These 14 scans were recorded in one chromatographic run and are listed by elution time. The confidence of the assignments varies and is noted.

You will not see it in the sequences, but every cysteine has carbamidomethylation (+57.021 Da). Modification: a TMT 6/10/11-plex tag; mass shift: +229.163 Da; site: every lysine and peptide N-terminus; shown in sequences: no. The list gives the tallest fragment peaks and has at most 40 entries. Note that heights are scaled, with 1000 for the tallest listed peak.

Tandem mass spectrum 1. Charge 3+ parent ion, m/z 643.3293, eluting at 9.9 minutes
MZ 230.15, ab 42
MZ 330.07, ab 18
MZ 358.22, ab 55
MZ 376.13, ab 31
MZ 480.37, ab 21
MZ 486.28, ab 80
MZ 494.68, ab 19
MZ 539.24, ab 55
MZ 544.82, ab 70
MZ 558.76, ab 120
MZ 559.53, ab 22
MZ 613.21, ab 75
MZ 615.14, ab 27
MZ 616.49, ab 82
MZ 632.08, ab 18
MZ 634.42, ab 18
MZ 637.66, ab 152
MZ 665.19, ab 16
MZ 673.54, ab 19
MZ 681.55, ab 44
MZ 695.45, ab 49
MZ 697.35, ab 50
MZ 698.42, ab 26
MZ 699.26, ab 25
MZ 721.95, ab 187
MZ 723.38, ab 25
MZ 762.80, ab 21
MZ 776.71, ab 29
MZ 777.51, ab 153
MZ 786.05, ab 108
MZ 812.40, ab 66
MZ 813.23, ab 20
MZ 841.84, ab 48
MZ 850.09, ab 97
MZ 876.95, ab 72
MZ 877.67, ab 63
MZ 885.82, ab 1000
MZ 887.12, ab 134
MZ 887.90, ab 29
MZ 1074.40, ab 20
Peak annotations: 721.95 is y10 2+, 637.66 is precursor-H2O 3+, 558.76 is b8 2+ or y7-H2O 2+, 786.05 is y11 2+, 616.49 is y8 2+, 486.28 is b2, 812.40 is y4, 697.35 is b4, 695.45 is b10 2+, 376.13 is y1, 698.42 is b4 13C, 813.23 is y4 13C
Top hit: QQPNPGNELCYK with a sodium ion in place of a proton (+21.982 Da) (unlocalised) - 90%

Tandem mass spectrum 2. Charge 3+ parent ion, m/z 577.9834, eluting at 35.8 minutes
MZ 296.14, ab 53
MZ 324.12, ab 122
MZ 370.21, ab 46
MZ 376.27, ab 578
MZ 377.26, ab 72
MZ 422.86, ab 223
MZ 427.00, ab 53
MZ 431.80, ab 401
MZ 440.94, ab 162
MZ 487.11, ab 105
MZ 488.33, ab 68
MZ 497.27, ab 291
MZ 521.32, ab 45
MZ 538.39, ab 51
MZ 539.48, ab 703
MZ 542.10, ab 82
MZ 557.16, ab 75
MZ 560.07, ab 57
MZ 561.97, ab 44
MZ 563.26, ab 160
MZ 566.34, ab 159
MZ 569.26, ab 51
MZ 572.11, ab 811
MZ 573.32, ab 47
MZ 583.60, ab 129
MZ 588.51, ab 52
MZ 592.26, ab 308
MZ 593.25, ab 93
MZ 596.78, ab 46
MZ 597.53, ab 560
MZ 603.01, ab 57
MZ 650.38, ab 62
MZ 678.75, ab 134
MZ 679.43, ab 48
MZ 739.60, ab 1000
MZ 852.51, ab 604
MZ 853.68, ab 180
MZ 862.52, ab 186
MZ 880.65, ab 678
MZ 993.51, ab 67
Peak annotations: 739.60 is b4, 572.11 is precursor-H2O 3+, 539.48 is y2, 880.65 is y5, 852.51 is b5, 376.27 is y1, 597.53 is b8 2+, 592.26 is b3, 497.27 is y6 2+, 862.52 is y5-H2O, 853.68 is b5 13C, 440.94 is y5 2+, 678.75 is y9 2+ or b9 2+, 593.25 is b3 13C, 542.10 is b7 2+, 993.51 is y6, 650.38 is y3, 427.00 is b5 2+, 588.51 is b8-H2O 2+, 521.32 is y2-H2O, 561.97 is y7-H2O 2+
Top hit: FSQFLETE[-18.0106]YK - 40%; else FSQFLET[-18.0106]EYK - 30%; else FSQFLE[-18.0106]TEYK - 15%

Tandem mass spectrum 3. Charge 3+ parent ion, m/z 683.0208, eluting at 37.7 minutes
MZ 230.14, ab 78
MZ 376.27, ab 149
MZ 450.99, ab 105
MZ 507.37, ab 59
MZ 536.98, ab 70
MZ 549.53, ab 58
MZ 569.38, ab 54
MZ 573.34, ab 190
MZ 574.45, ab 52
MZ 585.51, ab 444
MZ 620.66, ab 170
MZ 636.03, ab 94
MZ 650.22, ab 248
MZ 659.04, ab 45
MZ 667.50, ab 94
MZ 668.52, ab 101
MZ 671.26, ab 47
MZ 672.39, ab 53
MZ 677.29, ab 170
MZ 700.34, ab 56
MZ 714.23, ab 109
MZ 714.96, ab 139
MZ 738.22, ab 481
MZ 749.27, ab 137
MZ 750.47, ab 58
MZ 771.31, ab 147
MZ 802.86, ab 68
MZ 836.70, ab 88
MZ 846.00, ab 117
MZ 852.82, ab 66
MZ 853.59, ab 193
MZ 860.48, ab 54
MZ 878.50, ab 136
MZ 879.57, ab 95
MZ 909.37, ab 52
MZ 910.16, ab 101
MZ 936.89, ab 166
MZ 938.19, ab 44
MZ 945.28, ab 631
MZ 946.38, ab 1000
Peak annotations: 738.22 is y10 2+, 650.22 is b9 2+, 573.34 is b3, 677.29 is precursor-H2O 3+, 376.27 is y1, 771.31 is b11 2+, 749.27 is y4, 714.23 is b10 2+, 450.99 is y5 2+, 668.52 is b4-H2O, 836.70 is b12 2+, 852.82 is y12 2+, 507.37 is y2, 750.47 is y4 13C, 672.39 is y9-H2O 2+
Top hit: LTELSMQDEELMK and a sodium ion in place of a proton (+21.982 Da), position not fixed by the fragments - 90%

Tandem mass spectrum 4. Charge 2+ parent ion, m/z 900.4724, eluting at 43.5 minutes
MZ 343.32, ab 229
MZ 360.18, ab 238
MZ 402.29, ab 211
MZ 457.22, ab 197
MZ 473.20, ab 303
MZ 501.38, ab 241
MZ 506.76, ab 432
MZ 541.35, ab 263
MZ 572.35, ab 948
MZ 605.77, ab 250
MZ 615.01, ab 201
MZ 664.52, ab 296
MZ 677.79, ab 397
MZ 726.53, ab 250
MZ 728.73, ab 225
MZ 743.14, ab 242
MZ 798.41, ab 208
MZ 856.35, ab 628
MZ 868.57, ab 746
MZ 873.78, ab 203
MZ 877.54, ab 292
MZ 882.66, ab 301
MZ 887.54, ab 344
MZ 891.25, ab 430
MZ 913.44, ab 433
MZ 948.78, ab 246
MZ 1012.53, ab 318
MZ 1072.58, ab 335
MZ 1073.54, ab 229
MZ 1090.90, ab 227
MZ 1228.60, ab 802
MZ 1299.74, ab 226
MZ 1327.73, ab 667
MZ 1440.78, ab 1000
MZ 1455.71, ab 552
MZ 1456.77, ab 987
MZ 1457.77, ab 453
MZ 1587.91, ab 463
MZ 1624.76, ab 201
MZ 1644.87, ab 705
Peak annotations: 1440.78 is b12, 572.35 is y5 or b4, 1228.60 is y11, 1644.87 is b14, 1327.73 is b11, 1587.91 is b13, 913.44 is b7, 891.25 is precursor-H2O 2+, 887.54 is y8, 1012.53 is b8, 473.20 is y4, 605.77 is y11-H2O 2+, 501.38 is b3, 360.18 is y3, 1299.74 is y12 or a11, 402.29 is b2, 798.41 is b6, 615.01 is y11 2+
Top hit: ATVAPEDVSEVIFGH - 99%
Calculated monoisotopic mass: 1798.9304 Da

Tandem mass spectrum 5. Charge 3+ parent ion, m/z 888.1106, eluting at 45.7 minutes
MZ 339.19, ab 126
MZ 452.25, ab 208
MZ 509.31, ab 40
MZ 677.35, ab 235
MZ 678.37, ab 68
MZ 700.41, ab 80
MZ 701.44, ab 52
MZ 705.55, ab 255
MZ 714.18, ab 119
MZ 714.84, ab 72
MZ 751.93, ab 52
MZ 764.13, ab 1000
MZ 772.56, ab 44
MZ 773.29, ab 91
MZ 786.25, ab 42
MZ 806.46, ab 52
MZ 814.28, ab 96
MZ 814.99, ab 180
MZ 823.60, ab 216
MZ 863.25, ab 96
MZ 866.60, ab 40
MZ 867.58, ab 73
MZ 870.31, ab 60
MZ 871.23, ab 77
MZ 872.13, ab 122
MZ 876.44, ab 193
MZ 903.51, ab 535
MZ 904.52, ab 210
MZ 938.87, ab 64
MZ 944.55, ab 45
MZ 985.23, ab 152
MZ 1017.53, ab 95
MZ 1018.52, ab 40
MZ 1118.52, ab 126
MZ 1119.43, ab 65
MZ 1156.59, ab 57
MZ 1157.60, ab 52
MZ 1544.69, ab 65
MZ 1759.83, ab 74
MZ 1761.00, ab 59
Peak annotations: 764.13 is b11-H2O 2+, 903.51 is y6, 677.35 is y4, 823.60 is b12 2+, 904.52 is y6 13C, 452.25 is y6 2+, 339.19 is y4 2+, 1118.52 is y8, 714.18 is b10-H2O 2+, 814.28 is b12-H2O 2+, 1017.53 is y7, 773.29 is b11 2+, 1759.83 is b13, 678.37 is y4 13C, 1544.69 is b11, 1119.43 is y8 13C, 1761.00 is b13 13C, 1156.59 is b7, 806.46 is y5, 1157.60 is b7 13C, 509.31 is y7 2+, 1018.52 is y7 13C
Top hit: LEW[+31.9898]DGFFSTTVTNPEPM[+15.9949]GK - 30%; else another sequence or form - 70%

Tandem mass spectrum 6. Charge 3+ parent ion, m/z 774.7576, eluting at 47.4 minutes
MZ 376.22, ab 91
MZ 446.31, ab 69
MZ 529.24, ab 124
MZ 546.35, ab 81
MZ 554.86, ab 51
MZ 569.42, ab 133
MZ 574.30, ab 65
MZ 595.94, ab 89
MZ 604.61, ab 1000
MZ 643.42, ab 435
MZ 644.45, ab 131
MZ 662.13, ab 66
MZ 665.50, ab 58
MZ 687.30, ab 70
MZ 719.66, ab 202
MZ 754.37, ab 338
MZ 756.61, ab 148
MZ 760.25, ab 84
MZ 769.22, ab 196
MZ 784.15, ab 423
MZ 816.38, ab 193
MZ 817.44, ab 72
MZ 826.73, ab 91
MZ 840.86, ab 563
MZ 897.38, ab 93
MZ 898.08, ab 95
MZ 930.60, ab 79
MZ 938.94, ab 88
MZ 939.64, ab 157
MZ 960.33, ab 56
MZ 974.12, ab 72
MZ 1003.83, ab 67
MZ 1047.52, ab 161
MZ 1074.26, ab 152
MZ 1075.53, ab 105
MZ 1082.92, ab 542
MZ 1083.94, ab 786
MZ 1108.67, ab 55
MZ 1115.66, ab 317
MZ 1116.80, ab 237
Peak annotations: no assignments
Top hit: no confident match

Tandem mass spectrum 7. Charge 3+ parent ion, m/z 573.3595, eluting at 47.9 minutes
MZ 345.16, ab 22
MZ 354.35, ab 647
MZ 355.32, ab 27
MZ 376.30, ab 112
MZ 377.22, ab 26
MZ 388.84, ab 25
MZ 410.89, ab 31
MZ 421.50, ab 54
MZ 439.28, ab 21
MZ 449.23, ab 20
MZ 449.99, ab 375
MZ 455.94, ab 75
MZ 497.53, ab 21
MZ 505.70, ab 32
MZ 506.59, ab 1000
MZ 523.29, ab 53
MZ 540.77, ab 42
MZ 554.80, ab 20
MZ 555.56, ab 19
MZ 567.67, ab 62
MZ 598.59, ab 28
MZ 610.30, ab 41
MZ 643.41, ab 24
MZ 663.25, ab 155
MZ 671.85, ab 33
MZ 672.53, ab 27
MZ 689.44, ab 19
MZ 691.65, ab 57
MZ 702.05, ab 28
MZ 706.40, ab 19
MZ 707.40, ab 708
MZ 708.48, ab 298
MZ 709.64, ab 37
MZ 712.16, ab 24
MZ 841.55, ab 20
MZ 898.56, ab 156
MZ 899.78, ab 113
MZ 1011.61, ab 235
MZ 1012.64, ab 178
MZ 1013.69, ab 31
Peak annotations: 506.59 is b9 2+, 707.40 is y4, 354.35 is y4 2+, 449.99 is b8 2+, 708.48 is y4 13C, 1011.61 is b9, 1012.64 is b9 13C, 898.56 is b8, 663.25 is b12-H2O 2+ or b12-NH3 2+, 376.30 is y1, 523.29 is y2, 610.30 is y3, 671.85 is b12 2+, 410.89 is y5 2+, 598.59 is b11 2+, 377.22 is y1 13C, 643.41 is a5, 439.28 is y6 2+, 554.80 is b10 2+, 841.55 is b7
Top hit: ATIGVGLGLPSFK - 99%
Calculated monoisotopic mass: 1717.0544 Da

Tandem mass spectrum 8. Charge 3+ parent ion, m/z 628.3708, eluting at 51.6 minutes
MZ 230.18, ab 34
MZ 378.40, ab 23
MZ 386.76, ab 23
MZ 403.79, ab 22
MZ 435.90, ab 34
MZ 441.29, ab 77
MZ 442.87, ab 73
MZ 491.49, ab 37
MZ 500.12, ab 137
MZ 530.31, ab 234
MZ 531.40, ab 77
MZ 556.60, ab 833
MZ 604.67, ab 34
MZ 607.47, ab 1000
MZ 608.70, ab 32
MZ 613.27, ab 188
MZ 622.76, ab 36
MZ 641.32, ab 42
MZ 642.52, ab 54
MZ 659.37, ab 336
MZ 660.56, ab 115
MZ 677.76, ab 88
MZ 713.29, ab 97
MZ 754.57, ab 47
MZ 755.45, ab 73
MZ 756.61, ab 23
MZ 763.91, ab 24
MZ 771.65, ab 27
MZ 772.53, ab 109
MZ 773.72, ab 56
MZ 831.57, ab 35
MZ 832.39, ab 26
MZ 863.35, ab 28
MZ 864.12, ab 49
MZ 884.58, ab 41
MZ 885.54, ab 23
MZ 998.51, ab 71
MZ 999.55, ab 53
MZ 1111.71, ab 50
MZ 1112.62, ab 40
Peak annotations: 556.60 is b8 2+, 659.37 is y4, 530.31 is y3, 613.27 is b9 2+, 500.12 is b7 2+ or y7 2+, 660.56 is y4 13C, 772.53 is y5, 713.29 is b11 2+, 677.76 is b10 2+, 531.40 is y3 13C, 441.29 is y2-H2O, 442.87 is b6 2+, 998.51 is b7, 773.72 is y5 13C, 1111.71 is b8, 641.32 is y4-H2O, 884.58 is b6, 1112.62 is b8 13C, 230.18 is y2 2+, 386.76 is y5 2+
Top hit: ANLNLENLLEAT[-18.0106]K - 90%
Calculated monoisotopic mass: 1882.0930 Da

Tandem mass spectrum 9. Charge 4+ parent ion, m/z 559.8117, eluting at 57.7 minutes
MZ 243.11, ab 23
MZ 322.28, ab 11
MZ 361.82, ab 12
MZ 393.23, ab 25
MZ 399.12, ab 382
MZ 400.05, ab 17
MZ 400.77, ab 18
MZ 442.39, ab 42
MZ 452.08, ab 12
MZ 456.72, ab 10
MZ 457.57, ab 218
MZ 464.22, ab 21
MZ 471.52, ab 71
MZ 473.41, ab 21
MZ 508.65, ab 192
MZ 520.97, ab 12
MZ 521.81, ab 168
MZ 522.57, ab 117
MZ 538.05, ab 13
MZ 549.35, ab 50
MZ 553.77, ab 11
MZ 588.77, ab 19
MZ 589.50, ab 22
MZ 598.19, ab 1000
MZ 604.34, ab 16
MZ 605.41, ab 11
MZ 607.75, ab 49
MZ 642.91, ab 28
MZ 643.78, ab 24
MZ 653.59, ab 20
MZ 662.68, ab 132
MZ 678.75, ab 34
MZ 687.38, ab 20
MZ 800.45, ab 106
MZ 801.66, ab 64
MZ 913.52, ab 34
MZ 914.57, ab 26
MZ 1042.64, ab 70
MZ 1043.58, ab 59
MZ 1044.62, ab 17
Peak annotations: 598.19 is y10 2+, 457.57 is b5 2+, 521.81 is b6 2+, 662.68 is y11 2+, 800.45 is b4, 471.52 is y7 2+, 1042.64 is b6, 1043.58 is b6 13C, 549.35 is y9 2+, 913.52 is b5, 473.41 is y2, 687.38 is b3, 653.59 is y11-H2O 2+
Top hit: FFYLLEPGVPAGT[-18.0106]CPK - 85%; else another sequence or form - 15%
Calculated monoisotopic mass: 2235.2168 Da

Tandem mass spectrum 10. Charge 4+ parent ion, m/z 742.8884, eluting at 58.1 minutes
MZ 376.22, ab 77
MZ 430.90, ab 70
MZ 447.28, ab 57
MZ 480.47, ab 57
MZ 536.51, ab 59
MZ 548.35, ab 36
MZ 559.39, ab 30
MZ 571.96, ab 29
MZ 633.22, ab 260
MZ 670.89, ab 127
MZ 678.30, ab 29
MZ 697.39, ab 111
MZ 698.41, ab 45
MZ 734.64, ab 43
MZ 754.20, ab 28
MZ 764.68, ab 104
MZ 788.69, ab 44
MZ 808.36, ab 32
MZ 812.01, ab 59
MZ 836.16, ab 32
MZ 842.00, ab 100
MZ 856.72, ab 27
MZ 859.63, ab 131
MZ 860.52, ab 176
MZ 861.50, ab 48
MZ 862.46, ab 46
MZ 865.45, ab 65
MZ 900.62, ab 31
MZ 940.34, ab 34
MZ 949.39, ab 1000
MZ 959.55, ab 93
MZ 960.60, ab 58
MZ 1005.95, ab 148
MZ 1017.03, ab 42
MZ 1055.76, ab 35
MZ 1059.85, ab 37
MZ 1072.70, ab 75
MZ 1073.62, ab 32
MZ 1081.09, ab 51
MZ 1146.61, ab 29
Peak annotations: 949.39 is y13 2+, 633.22 is y13 3+, 860.52 is b6, 1005.95 is y14 2+, 670.89 is y14 3+, 697.39 is b5 or b11 2+, 959.55 is b7, 376.22 is y1, 1072.70 is b8, 960.60 is b7 13C, 861.50 is b6 13C, 548.35 is y6 2+, 1073.62 is b8 13C, 900.62 is y12 2+
Top hit: VTPLGYVLPSHVTEEMLWECK with a sodium ion in place of a proton (+21.982 Da) (unlocalised) - 90%

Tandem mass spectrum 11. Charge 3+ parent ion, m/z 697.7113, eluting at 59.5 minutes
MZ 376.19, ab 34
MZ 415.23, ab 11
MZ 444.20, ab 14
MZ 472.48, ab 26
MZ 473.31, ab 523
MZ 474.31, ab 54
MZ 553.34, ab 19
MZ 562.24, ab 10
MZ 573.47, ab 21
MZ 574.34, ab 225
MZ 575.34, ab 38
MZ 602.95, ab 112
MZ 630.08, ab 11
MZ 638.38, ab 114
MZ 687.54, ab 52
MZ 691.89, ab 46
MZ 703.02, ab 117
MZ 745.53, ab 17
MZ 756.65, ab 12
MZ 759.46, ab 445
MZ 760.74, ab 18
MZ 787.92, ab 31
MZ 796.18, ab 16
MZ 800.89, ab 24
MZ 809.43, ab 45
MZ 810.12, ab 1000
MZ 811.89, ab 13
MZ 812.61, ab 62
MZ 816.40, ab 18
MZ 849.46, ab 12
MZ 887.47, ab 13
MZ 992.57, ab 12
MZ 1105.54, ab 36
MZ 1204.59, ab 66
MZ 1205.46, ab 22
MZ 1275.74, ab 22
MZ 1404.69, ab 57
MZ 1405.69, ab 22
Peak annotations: 810.12 is y12 2+ or b12 2+, 473.31 is y2, 759.46 is b11 2+, 574.34 is y3, 474.31 is y2 13C, 691.89 is precursor-H2O 3+, 575.34 is y3 13C, 376.19 is y1, 1275.74 is y9-NH3
Top hit: DQVARTHLTEDTPK with a sodium ion in place of a proton (+21.982 Da); the site is not settled - 40%; else another sequence or form - 60%

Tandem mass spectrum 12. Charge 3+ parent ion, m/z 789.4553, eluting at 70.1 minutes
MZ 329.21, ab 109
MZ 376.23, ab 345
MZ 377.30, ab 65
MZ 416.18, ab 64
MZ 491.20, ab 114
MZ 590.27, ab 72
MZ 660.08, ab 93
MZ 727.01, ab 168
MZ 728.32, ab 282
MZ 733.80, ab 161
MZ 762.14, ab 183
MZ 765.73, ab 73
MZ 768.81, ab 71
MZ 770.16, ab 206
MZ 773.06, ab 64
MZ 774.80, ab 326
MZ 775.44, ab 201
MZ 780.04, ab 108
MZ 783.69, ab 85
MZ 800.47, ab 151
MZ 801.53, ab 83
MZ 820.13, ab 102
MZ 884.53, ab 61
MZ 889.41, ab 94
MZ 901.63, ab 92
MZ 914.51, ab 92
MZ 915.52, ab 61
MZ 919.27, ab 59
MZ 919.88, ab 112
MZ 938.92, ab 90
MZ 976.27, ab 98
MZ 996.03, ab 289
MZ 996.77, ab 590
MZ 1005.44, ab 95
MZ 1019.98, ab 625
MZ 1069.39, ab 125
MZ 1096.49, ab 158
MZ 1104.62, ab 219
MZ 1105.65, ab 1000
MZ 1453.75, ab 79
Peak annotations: no assignments
Top hit: not identified

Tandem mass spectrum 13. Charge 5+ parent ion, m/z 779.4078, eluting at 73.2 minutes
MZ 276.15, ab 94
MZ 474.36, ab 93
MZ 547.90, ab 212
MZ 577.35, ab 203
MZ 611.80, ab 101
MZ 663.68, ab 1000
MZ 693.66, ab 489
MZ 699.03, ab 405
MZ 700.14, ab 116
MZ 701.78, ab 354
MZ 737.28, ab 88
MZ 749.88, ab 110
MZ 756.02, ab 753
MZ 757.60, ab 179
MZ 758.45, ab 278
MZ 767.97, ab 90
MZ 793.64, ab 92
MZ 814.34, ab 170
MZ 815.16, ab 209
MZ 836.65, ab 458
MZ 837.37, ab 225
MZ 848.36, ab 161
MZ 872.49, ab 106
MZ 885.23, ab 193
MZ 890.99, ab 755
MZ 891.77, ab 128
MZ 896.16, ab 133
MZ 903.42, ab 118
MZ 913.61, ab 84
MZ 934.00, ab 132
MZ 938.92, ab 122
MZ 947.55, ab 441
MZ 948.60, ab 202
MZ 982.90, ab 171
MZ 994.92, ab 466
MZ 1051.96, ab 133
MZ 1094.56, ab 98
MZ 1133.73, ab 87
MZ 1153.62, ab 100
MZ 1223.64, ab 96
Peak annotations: 663.68 is y18 3+, 890.99 is y23 3+, 756.02 is y20 3+, 693.66 is b9 2+, 994.92 is y18 2+, 947.55 is b6, 699.03 is y13 2+, 701.78 is y19 3+, 837.37 is y15 2+, 577.35 is y10 2+, 948.60 is b6 13C, 982.90 is y25 3+, 848.36 is b5, 896.16 is b12 2+, 1051.96 is y19 2+, 872.49 is y16 2+, 1153.62 is y10, 1094.56 is b7, 793.64 is y21 3+
Top hit: LYNLDVFQYELYNPM[+15.9949]ALYGSVPVLLAHNPHR isolated at M+1 - 75%; else LYNLDVFQYELYN[+0.9840]PM[+15.9949]ALYGSVPVLLAHNPHR - 10%; else another sequence or form - 15%

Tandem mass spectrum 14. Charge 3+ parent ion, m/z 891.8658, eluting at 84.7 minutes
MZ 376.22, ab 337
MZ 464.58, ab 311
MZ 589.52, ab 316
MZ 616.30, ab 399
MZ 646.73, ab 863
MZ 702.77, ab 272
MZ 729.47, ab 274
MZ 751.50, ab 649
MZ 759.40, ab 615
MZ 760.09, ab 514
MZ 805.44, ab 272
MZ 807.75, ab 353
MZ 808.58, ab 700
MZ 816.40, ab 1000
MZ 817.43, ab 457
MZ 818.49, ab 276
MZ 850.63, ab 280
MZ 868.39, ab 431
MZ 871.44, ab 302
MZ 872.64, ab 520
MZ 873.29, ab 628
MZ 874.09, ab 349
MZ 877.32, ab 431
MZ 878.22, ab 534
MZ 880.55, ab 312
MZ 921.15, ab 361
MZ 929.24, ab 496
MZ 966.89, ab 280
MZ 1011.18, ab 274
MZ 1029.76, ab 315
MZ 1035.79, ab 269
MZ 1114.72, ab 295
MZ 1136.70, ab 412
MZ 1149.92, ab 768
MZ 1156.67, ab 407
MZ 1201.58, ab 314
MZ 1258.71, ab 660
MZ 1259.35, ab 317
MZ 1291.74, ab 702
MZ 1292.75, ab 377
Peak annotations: no assignments
Top hit: none found

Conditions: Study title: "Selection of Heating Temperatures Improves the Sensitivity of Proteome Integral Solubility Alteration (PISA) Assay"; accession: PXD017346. Species sampled: Homo sapiens. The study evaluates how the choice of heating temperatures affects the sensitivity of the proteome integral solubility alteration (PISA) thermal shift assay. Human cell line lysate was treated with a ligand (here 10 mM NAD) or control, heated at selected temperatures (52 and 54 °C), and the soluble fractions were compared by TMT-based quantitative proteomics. The sample: material: cell line lysate. Proteolysis was carried out with trypsin. Acquisition: CID on Orbitrap Fusion. MS2 resolution: low (0.5 m/z tolerance).